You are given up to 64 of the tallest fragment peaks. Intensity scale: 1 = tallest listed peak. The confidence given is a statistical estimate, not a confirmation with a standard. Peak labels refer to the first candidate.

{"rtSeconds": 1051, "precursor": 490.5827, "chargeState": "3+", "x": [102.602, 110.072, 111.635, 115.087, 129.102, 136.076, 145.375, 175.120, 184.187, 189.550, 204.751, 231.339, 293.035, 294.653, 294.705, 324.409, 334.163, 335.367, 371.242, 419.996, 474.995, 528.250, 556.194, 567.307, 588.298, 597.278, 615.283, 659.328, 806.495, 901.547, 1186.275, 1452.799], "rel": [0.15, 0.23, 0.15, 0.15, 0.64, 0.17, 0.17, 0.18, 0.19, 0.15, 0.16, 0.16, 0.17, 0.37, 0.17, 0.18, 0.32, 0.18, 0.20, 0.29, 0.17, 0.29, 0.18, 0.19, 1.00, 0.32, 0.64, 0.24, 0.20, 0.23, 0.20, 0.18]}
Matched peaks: y1-H2O 129.102 | y6^2+ 294.653 | b5 528.250 | y6 588.298 | b6-H2O 597.278 | b6 615.283 | y7 659.328
Call: RGAENSPVAPGEASK (highly likely)
Modifications: none
Elemental formula: C60H100N20O23
Calculated mass: 1468.7270 Da
Mass error: -0.5 ppm
Share of listed intensity explained: 43%
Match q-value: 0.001
Stretches of unproven order: R1-N5, P7-V8, P10-K15

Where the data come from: Biological source: Toxoplasma gondii GT1. Proteins were subjected to digestion with trypsin. Tandem mass spectra were obtained on Q Exactive Plus.